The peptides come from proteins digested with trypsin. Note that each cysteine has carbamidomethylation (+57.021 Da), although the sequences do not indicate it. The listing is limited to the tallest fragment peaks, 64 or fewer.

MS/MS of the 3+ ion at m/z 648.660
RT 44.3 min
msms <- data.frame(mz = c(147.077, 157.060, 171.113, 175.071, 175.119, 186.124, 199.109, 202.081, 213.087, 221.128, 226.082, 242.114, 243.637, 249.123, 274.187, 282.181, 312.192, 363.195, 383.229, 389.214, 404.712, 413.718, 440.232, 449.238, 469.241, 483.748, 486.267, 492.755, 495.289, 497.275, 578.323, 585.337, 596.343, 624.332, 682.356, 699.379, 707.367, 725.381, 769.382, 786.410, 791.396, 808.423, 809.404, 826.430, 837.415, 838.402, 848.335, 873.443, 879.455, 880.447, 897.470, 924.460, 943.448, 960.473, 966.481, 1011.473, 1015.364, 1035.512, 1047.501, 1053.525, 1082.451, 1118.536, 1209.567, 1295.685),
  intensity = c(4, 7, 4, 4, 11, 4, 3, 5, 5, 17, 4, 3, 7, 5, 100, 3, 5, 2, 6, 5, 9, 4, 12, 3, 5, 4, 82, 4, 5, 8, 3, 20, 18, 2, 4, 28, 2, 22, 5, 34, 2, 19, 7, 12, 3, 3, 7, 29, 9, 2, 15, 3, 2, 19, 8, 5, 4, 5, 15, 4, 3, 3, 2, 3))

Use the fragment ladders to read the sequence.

The precursor at m/z 648.660, charge 3+, has a neutral mass of 1942.958 Da.

The y series is read from the C-terminus and starts from water plus a proton (19.018):
y1 175.119: +156.101 = R
y2 274.187: +99.068 = V
y3 389.214: +115.027 = D
y4 486.267: +97.053 = P
y5 585.337: +99.070 = V
y6 699.379: +114.042 = N
y7 786.410: +87.031 = S
y8 873.443: +87.033 = S
y9 960.473: +87.030 = S
y10 1047.501: +87.028 = S
y11 1118.536: +71.035 = A
Interval from the last y ion to the full peptide (MH+): 825.43 = residues left unassigned

b fragments, read from the N-terminus, starting with one proton (1.007):
b2 199.109: +198.102 = a gap consistent with P + T
b3 312.192: +113.083 = L/I
b4 383.229: +71.037 = A
b5 497.275: +114.046 = N
b6 596.343: +99.068 = V
b7 725.381: +129.038 = E
b8 826.430: +101.049 = T
b9 897.470: +71.040 = A

Partial sequence: [198.102 Da]LANVETASSSSNVPDVR. Any L could be I.

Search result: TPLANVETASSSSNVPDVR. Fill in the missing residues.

TP accounts for the 198.102 gap (calc. 198.100).
Whole peptide: calculated 1942.960 Da, measured 1942.958.

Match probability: 95%
Alternatives: PTLANVETASSSSNVPDVR	5%
Peak assignments for the leading candidate: int. SS-CO = 147.077, int. SS-H2O = 157.060, a2 = 171.113, int. SS = 175.071, y1 = 175.119, b2 = 199.109, int. SN = 202.081, int. PD = 213.087, y4++ = 243.637, y2 = 274.187, int. PLA = 282.181, b3 = 312.192, b4 = 383.229, y3 = 389.214, y4-NH3 = 469.241, y4 = 486.267, int. PLANV = 495.289, b5 = 497.275, y5 = 585.337, b6 = 596.343, int. PLANVE = 624.332, y6-NH3 = 682.356, y6 = 699.379, b7-H2O = 707.367, b7 = 725.381, y7-NH3 = 769.382, y7 = 786.410, b8-H2O = 808.423, b8-NH3 = 809.404, b8 = 826.430, y8 = 873.443, b9-H2O = 879.455, b9-NH3 = 880.447, b9 = 897.470, y9-NH3 = 943.448, y9 = 960.473, b10-H2O = 966.481, y10 = 1047.501, b11-H2O = 1053.525, y11 = 1118.536